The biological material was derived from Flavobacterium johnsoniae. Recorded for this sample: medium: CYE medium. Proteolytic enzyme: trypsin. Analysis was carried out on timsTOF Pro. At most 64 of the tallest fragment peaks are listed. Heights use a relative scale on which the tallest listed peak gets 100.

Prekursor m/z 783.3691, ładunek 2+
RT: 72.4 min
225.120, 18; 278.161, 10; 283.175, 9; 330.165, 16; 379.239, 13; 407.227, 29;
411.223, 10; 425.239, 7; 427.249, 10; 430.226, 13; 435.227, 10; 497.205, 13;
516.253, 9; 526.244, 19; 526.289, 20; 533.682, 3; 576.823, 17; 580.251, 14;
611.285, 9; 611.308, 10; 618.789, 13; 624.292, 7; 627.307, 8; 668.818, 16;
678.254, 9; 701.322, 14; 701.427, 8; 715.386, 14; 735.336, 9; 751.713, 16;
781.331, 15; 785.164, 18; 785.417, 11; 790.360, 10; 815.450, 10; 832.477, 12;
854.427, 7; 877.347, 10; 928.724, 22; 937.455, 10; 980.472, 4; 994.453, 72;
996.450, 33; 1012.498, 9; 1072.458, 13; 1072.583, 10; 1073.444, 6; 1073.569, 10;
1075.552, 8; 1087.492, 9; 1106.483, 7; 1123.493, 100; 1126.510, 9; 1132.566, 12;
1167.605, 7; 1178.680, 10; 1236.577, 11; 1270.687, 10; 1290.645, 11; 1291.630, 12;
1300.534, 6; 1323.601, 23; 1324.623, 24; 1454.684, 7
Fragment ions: {"411.223": "y3 +YTK", "526.244": "y4 +D", "790.360": "y6 +YT", "994.453": "y8 +GF", "1123.493": "y9 +E", "1236.577": "y10 +I", "618.789": "y10(2+)", "1323.601": "y11 +S", "330.165": "b3 +ELS", "225.120": "b2-18", "425.239": "b4-18", "611.308": "b6-18", "497.205": "int(EGFY)"}
Suggested sequence: ELSIEGFYTDYTK - firm
Calculated mass: 1564.7297 Da | Mass error: -3.9 ppm | Bonds covered: 7 of 12 | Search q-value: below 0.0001 | From protein: TonB-dependent receptor, plug (Fjoh_3179, A5FF33) | Taxon: Flavobacterium johnsoniae | Neutral mass: 1564.724 Da | Stretches of unproven order: E1-L2, G6-F7, Y8-T9, Y11-K13